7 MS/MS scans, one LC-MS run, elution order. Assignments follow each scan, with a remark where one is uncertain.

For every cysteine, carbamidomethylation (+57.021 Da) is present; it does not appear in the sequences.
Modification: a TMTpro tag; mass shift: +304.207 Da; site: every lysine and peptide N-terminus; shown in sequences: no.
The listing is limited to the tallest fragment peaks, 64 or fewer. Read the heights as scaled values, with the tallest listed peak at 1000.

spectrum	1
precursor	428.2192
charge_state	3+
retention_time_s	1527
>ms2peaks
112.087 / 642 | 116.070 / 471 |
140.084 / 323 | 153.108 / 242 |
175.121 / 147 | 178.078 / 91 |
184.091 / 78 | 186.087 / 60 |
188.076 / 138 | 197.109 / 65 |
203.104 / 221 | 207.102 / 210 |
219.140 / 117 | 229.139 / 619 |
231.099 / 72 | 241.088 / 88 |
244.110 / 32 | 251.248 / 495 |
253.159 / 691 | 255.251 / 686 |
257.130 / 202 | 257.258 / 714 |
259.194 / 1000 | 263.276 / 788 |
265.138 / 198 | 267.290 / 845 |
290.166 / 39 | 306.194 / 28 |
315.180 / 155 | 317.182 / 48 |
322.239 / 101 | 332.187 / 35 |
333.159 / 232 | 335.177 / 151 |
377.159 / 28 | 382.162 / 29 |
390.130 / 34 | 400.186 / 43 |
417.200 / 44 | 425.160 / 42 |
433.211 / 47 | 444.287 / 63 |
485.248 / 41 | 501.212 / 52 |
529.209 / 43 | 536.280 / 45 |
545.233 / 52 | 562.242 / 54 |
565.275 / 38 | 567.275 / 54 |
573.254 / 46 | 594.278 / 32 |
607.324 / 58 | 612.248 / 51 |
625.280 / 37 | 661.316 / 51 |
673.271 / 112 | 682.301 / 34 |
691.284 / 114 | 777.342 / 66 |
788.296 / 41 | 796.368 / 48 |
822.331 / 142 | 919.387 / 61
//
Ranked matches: {"RMEEEER": 0.70, "something else": 0.30}
Explained peaks: 112.087 imm. R-NH3 | 175.121 y1+ | 433.211 y3+ | 562.242 y4+ | 673.271 y5-H2O+ | 691.284 y5+ | 822.331 y6+

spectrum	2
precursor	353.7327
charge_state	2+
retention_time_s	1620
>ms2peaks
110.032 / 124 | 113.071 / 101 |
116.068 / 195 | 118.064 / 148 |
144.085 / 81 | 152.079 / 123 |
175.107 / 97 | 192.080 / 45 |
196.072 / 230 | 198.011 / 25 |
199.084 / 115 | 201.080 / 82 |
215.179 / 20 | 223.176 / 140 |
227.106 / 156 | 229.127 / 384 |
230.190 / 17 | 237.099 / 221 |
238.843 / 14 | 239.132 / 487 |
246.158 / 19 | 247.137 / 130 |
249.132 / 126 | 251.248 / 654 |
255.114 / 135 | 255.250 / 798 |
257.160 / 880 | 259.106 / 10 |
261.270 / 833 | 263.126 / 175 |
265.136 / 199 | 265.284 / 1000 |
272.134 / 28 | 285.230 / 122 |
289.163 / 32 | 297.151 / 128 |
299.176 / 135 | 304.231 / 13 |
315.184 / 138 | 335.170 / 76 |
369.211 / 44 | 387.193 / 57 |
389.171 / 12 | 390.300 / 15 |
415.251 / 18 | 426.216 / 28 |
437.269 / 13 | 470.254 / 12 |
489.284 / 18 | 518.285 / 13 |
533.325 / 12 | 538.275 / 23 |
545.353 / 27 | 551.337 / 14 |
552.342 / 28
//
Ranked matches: no confident match

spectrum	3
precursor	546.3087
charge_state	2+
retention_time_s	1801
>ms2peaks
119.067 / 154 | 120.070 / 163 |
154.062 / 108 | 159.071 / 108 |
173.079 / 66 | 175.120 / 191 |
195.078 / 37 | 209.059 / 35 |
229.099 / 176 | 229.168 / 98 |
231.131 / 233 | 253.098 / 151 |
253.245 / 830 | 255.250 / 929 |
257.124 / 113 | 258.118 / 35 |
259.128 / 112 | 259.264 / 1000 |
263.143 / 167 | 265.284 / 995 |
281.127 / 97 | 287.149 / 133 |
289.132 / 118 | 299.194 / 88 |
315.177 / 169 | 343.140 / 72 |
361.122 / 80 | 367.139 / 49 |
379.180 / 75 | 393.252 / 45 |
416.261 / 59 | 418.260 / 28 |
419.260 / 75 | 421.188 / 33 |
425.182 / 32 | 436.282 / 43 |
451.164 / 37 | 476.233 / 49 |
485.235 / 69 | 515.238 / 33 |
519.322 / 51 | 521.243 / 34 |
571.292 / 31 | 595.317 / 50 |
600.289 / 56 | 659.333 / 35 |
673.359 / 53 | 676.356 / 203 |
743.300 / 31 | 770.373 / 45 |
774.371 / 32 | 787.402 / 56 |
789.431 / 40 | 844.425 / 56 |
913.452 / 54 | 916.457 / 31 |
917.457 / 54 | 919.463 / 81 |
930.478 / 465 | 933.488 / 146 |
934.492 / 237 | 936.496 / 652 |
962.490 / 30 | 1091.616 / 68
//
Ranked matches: {"NGAEIQR": 0.25, "something else": 0.75}
Explained peaks: 175.120 y1+ | 416.261 y3+ | 419.260 b1+ | 519.322 a3+ | 659.333 b4-NH3+ | 673.359 y6+ | 676.356 b4+ | 789.431 b5+ | 1091.616 prec+

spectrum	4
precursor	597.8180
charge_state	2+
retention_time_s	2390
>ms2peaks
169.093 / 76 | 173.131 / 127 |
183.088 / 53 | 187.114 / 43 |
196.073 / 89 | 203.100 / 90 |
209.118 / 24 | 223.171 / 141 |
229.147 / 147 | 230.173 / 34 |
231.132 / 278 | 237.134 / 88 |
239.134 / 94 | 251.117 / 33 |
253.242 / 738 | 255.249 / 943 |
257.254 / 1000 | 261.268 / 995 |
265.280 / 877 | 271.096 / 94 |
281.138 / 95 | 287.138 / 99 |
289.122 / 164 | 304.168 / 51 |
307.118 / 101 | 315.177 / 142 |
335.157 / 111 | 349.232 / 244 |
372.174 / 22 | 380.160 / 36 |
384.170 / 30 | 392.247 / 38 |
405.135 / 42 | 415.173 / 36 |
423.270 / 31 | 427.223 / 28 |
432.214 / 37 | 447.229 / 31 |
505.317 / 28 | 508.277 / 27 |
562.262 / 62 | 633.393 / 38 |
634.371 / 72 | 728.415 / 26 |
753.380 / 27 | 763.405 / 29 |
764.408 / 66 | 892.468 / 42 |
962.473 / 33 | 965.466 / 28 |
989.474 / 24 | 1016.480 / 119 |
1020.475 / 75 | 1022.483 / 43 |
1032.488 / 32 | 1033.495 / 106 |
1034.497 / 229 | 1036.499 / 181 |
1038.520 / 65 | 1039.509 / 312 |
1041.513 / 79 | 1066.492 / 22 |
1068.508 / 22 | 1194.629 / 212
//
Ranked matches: no reliable match

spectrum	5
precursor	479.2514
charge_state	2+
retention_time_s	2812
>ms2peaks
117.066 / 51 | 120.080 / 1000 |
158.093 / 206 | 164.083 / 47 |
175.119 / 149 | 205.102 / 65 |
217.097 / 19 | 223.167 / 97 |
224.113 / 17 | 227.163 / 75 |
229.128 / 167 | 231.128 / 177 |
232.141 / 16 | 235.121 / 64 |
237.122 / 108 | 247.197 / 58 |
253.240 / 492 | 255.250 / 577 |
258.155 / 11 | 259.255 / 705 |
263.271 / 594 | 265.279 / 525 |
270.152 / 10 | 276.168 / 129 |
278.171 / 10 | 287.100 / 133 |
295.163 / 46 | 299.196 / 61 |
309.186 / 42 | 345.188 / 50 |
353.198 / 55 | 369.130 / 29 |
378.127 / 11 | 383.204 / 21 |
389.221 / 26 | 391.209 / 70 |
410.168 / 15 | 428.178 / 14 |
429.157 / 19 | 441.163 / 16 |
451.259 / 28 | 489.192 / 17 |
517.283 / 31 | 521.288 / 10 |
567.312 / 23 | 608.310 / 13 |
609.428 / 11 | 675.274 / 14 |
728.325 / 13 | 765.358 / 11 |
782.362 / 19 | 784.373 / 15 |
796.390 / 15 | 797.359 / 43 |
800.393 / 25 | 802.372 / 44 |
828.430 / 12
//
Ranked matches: unassigned

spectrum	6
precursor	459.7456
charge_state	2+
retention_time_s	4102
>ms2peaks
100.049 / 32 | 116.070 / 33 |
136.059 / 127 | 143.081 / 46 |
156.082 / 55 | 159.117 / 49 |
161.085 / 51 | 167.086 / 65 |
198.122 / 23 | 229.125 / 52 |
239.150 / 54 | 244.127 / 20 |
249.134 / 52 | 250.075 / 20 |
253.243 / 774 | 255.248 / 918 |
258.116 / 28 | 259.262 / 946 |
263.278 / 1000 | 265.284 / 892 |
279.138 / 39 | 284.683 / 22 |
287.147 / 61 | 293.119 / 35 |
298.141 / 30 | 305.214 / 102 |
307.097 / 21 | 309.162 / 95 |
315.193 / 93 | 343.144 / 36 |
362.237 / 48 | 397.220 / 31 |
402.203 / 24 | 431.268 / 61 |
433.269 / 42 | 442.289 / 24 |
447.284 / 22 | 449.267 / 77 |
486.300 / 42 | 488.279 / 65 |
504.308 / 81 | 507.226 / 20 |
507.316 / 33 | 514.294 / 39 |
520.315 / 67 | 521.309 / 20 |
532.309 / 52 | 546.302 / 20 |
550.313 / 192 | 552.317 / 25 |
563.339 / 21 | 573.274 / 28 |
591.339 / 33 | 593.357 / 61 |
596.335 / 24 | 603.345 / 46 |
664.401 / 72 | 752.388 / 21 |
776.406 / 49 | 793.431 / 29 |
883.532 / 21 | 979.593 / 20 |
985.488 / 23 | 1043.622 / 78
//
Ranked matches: no confident match

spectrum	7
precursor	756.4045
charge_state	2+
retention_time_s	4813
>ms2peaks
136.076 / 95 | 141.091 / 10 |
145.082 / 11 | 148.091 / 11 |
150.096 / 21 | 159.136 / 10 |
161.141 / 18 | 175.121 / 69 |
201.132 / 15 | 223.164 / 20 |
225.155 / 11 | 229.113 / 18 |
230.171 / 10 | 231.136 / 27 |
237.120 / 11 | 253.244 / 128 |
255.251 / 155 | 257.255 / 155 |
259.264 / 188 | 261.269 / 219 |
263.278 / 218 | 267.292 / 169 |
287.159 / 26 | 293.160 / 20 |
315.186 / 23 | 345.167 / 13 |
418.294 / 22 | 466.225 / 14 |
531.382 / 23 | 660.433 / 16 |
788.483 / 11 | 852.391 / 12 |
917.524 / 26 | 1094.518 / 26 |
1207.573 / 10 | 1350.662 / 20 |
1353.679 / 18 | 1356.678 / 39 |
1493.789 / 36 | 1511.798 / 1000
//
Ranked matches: unassigned

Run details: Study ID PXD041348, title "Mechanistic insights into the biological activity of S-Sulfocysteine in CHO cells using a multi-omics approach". The sample analysed here came from Cricetulus griseus. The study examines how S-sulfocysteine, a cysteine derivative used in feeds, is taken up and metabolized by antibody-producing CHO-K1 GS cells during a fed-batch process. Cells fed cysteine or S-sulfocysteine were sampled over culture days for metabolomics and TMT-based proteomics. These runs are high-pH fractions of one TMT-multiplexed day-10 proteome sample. Experimental condition: run type: fraction series; strain: CHO-K1 GS; material: cells; extract: tryptic peptides, high pH reversed-phase fraction; fraction: fraction 1. Protein cleavage by trypsin. Tandem mass spectra were obtained on timsTOF Pro.